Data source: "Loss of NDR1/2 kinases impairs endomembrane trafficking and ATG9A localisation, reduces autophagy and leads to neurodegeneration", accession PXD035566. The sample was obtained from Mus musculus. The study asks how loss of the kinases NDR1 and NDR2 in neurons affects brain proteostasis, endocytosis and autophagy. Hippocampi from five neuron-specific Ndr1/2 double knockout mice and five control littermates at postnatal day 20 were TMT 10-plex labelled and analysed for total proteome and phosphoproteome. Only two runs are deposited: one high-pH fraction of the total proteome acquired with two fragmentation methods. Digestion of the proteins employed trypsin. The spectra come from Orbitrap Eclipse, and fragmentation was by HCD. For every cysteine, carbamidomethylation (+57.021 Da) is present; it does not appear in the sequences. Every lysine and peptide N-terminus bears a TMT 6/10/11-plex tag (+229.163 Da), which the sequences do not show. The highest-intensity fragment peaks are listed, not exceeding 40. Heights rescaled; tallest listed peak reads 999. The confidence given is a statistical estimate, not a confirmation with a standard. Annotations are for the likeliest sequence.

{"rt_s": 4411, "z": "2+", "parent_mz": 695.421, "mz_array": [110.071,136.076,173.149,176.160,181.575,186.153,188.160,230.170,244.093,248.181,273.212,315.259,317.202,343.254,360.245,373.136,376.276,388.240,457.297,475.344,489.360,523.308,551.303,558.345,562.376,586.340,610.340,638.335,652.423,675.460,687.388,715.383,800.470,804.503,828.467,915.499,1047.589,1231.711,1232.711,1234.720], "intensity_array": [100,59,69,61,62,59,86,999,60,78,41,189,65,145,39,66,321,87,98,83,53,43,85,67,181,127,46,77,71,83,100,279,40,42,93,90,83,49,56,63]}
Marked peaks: 376.276 (y1), 475.344 (y2), 562.376 (y3), 675.460 (y4), 804.503 (y5), 1047.589 (y7), 343.254 (b1), 457.297 (b2), 586.340 (b3), 715.383 (b4), 828.467 (b5), 915.499 (b6), 315.259 (a1), 558.345 (a3), 687.388 (a4), 800.470 (a5), 244.093 (int NE), 373.136 (int NEE), 230.170 (tag ion)
Proposed peptide: INEEISVK, 99%
Cleavages seen: 7 of 7 | Source protein: Heterogeneous nuclear ribonucleoprotein U-like protein 1 (Hnrnpul1, Q8VDM6) | Neutral mass: 1388.827 Da | Order not shown by the fragments: none